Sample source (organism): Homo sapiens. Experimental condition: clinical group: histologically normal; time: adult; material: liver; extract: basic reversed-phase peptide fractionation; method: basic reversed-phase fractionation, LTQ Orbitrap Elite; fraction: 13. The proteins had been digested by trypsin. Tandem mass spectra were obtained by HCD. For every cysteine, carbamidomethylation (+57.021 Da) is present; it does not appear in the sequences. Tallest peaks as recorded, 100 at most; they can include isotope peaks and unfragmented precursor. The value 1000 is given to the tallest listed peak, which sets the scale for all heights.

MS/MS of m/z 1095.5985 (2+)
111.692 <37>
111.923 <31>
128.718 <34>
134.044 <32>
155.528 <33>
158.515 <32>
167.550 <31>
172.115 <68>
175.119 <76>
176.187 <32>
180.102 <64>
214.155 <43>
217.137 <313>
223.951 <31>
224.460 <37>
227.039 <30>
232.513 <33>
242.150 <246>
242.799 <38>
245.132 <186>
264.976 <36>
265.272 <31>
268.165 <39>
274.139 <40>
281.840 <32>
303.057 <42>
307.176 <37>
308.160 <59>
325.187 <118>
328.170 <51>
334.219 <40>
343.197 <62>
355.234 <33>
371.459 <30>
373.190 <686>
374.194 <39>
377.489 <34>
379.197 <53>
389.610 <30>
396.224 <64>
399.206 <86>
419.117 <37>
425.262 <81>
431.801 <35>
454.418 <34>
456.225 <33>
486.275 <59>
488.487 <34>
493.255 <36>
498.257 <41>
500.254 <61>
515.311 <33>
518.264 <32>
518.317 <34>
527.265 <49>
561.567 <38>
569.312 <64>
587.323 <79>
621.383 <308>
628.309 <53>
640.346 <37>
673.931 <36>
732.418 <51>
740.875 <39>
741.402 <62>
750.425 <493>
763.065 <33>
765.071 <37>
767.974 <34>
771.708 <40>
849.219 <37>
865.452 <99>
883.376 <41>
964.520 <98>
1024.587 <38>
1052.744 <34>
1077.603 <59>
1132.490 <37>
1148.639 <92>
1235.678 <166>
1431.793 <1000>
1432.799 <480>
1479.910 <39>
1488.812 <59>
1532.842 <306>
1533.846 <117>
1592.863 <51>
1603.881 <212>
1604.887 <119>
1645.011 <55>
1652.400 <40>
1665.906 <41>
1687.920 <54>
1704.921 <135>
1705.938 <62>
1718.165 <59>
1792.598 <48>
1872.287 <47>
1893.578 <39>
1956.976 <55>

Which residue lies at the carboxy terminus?
Arginine, R.

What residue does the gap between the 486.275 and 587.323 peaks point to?
The residue matching the gap of 101.048 is threonine (T), residue mass 101.048.

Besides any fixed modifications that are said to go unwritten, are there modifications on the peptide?
Modifications to report: none.

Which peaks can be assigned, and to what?
y13+ = 1431.793, b3+ = 373.190, y6+ = 750.425, y13+ isotope = 1432.799, a2+ = 217.137, y5+ = 621.383, y14+ = 1532.842, int(IQ) = 242.150, y15+ = 1603.881, b2+ = 245.132, y11+ = 1235.678, y16+ = 1704.921, y15+ isotope = 1604.887, int(QLT-H2O) = 325.187, y14+ isotope = 1533.846, y7+ = 865.452, y8+ = 964.520, y10+ = 1148.639, y3+ = 425.262, b5+ = 587.323, y1+ = 175.119, b5-H2O+ = 569.312, y16+ isotope = 1705.938, b7-H2O+ = 741.402, int(QLT) = 343.197, b4+ = 486.275, y9+ = 1077.603, y6-H2O+ = 732.418, int(IQ-CO) = 214.155, int(TAT) = 274.139, b3+ isotope = 374.194, b6-H2O+ = 640.346, int(IQL) = 355.234

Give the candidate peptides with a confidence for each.
MIQLTATPVSALVDEPVHIR (prob. 0.99)

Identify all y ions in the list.
y1, y3, y5, y6, y7, y8, y9, y10, y11, y13, y14, y15 and y16.

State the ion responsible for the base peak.
m/z 1431.793 corresponds to y13+, i.e. the last 13 residues (PVSALVDEPVHIR), charge 1+.